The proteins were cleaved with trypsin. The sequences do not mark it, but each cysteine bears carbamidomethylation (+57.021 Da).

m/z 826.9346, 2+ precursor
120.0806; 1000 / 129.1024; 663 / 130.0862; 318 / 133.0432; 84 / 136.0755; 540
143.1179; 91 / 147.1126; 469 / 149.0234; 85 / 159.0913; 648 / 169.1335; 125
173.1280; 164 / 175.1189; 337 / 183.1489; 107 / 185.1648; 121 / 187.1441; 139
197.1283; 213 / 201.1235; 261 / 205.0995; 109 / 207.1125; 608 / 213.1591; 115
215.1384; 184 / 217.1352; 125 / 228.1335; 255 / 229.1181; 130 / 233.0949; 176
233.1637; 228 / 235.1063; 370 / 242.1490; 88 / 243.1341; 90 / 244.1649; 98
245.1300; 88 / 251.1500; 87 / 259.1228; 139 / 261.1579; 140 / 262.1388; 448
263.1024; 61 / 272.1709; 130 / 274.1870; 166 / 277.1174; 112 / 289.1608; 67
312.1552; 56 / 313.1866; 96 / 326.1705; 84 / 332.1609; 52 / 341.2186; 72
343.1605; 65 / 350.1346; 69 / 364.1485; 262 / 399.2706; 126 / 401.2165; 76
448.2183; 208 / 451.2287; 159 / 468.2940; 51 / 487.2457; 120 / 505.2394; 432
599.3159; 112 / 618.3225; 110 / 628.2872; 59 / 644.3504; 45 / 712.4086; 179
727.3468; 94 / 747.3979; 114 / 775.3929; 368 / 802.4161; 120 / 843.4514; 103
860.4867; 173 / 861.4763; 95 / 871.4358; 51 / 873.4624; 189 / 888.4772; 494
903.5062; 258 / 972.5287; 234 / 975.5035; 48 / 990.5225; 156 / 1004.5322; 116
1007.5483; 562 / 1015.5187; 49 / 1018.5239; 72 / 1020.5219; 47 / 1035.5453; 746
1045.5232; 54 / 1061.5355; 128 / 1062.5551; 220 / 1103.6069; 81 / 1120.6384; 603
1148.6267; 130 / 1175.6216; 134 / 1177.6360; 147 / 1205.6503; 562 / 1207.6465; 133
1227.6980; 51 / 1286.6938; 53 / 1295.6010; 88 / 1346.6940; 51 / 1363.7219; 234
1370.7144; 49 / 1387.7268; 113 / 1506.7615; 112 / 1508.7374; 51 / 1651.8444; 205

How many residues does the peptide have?
It contains 14 residues.

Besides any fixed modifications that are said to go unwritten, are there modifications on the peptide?
None.

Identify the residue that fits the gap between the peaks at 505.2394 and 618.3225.
The match is leucine or isoleucine (L/I): gap 113.0831, residue mass 113.0841.

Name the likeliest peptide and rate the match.
RPFGVSMLFIGWDK (confidence 0.99)

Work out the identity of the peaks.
[(120.0806, "Imm-F"), (1035.5453, "b(9)"), (129.1024, "y(1)-H2O"), (159.0913, "Imm-W"), (1120.6384, "a(10)"), (1205.6503, "b(11)"), (1007.5483, "a(9)"), (888.4772, "b(8)"), (147.1126, "y(1)"), (262.1388, "y(2)"), (505.2394, "y(4)"), (775.3929, "b(7)"), (130.0862, "y(1)-NH3"), (448.2183, "y(3)"), (1148.6267, "b(10)"), (747.3979, "a(7)"), (1506.7615, "b(13)"), (618.3225, "y(5)"), (401.2165, "internal PFGV"), (1018.5239, "b(9)-NH3"), (332.1609, "internal SML"), (644.3504, "b(6)")]

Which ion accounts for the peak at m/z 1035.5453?
Identity of m/z 1035.5453: b(9) - the first 9 residues (RPFGVSMLF), charge 1+.

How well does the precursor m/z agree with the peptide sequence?
Computed m/z 826.9345, giving +0.1 ppm error.

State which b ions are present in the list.
b6, b7, b8, b9, b10, b11 and b13.